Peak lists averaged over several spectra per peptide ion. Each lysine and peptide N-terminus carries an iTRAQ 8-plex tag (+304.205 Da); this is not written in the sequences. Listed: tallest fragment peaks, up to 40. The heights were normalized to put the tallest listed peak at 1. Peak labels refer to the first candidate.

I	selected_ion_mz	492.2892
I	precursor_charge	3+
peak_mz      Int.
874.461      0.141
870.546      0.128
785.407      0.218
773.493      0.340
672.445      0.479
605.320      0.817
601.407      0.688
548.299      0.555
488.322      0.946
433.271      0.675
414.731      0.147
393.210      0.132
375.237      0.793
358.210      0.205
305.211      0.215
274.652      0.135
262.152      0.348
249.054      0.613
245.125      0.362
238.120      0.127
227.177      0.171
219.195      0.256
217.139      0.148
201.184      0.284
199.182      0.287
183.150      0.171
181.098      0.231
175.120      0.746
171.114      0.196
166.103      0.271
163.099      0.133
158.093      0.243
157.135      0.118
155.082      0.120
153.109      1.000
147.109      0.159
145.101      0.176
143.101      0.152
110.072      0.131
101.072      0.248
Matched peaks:
175.120  y1 +R
262.152  y2 +S
375.237  y3 +L
488.322  y4 +I
601.407  y5 +L
672.445  y6 +A
773.493  y7 +T
870.546  y8 +P
433.271  b1 +Q
548.299  b2 +D
605.320  b3 +G
874.461  b6 +PTA
158.093  y1-NH3
245.125  y2-NH3
358.210  y3-NH3
785.407  b5-H2O
155.082  internal GP
199.182  internal LI-CO
227.177  internal LI
101.072  immonium Q
305.211  tag ion
First choice: QDGPTALILSR
Estimated probability: 0.99
PTMs: only the fixed ones | Formula: C57[13C]7H111N18[15N]O20 | Theoretical neutral mass: 1473.8458 Da | Matched intensity: 66% | Bonds covered: 10 of 10 | Source protein: Transketolase 1 (tktA, P27302) | Location: 510-520 | Organism: Escherichia coli | Order taken from the database: none

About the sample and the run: The material is from Escherichia coli. Fragmented by HCD.